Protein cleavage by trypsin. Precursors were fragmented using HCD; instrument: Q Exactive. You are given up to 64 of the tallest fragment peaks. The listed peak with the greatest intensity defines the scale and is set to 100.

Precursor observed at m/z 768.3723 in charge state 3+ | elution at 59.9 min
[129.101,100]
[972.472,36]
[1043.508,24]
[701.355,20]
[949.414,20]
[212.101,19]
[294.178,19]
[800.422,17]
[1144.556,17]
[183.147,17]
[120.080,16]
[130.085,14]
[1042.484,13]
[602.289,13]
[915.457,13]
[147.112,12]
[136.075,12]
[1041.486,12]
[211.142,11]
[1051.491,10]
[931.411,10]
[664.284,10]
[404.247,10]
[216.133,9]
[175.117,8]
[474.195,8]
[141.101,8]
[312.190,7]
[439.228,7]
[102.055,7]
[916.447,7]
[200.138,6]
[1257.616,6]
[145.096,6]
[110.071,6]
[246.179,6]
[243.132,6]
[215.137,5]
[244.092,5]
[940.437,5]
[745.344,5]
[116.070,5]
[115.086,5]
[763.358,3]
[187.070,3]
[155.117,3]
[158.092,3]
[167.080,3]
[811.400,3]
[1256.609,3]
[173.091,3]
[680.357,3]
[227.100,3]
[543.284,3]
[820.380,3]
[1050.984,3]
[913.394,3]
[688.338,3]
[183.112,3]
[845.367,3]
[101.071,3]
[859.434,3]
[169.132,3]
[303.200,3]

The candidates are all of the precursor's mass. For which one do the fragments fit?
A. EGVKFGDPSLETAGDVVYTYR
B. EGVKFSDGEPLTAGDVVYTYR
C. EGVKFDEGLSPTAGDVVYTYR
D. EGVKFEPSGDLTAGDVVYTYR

(B)

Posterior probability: 99%
Matched peaks: 972.472 -> y8; 1043.508 -> y9; 701.355 -> y5; 949.414 -> b9; 294.178 -> PLT-18 internal; 800.422 -> y6; 1144.556 -> y10; 120.080 -> Imm-F; 602.289 -> y4; 915.457 -> y7; 136.075 -> Imm-Y; 931.411 -> b9-18; 175.117 -> y1; 312.190 -> PLT internal; 439.228 -> y3; 102.055 -> a1; 244.092 -> AGD internal; 745.344 -> b7-18; 763.358 -> b7; 187.070 -> b2; 158.092 -> y1-17; 543.284 -> b5-18; 820.380 -> b8